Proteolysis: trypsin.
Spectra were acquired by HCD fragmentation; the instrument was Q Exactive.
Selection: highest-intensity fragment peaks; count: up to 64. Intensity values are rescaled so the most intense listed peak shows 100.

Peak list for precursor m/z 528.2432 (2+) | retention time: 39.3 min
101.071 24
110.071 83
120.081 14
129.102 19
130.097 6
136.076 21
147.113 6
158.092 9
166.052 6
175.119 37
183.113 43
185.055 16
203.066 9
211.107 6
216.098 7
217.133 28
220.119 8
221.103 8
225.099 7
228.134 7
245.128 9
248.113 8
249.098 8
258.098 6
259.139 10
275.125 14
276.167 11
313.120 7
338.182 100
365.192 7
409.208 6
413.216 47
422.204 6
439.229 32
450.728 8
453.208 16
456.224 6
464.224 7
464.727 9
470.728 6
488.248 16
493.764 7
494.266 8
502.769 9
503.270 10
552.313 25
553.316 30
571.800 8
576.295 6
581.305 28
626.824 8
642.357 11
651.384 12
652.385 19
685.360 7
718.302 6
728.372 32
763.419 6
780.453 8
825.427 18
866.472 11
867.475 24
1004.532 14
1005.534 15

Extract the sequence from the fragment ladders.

The precursor has m/z 528.2432 and charge 2+, which gives a neutral mass of 1054.472 Da.

y series, C-terminal end first, starting from the mass of water plus a proton (19.018):
y1 175.119: +156.101 = R
y2 338.182: +163.063 = Y
y3 453.208: +115.026 = D
y4 581.305: +128.097 = K
y5 728.372: +147.067 = F
y6 825.427: +97.055 = P
Subtracting the last y ion from MH+: 230.05 = maybe D + D

That gives (230.05 Da)PFKDYR; these steps do not settle the rest.

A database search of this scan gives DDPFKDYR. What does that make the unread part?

The gap of 230.05 is DD, calculated 230.054.
Whole peptide: calculated 1054.472 Da, measured 1054.472.

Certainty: 0.99
Fragment annotation: y2 (338.182) | y6²⁺ (413.216) | y1 (175.119) | y5 (728.372) | y4 (581.305) | imm(Y) (136.076) | y6 (825.427) | y3 (453.208) | internal-DPFK (488.248) | imm(F) (120.081) | y1-NH3 (158.092) | a2 (203.066) | b6 (718.302) | y7²⁺ (470.728)